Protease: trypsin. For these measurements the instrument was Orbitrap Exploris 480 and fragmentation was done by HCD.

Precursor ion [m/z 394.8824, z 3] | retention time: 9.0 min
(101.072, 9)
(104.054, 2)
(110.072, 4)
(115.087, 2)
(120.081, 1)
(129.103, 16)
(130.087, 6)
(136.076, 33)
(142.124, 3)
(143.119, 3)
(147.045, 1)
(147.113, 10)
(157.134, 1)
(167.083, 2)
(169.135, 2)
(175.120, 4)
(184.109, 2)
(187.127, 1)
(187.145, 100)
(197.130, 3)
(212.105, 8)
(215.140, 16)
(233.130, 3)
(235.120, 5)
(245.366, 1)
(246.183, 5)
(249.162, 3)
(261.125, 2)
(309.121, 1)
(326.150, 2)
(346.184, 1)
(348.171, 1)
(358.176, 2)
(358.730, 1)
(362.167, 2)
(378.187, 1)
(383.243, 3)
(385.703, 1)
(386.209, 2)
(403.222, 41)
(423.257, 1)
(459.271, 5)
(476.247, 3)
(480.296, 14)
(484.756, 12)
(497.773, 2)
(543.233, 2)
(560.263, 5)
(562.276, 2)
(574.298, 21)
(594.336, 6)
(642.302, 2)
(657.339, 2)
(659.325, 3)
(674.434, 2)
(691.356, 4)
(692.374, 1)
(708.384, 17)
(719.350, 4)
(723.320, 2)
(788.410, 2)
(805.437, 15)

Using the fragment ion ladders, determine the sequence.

Precursor neutral mass is 1181.625 Da (m/z 394.8824, charge state 3+).

The y series is read from the C-terminus and starts from water plus a proton (19.018):
y1 147.113: +128.095 = K
y2 246.183: +99.070 = V
y3 383.243: +137.060 = H
y4 480.296: +97.053 = P
y5 594.336: +114.040 = N
y6 708.384: +114.048 = N
y7 805.437: +97.053 = P
End of the y ladder to MH+: 377.20 = a gap (residues unknown)

These steps get as far as [377.20 Da]PNNPHVK, leaving the gaps open.

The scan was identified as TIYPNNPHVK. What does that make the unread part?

Gap 377.20 -> TIY (377.195)
The peptide's calculated mass is 1181.619 Da.

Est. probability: 0.99
Assignments: 147.113 is y1, 246.183 is y2, 383.243 is y3, 480.296 is y4, 594.336 is y5, 708.384 is y6, 805.437 is y7, 403.222 is y7^2, 484.756 is y8^2, 215.140 is b2, 129.103 is y1-H2O, 130.087 is y1-NH3, 691.356 is y6-NH3, 346.184 is y6-NH3^2, 788.410 is y7-NH3, 197.130 is b2-H2O, 187.145 is a2, 184.109 is internal PN-CO, 212.105 is internal PN, 233.130 is internal YP-CO, 235.120 is internal PH, 261.125 is internal YP, 326.150 is internal PNN, 560.263 is internal PNNPH, 659.325 is internal PNNPHV, 110.072 is immonium H, 136.076 is immonium Y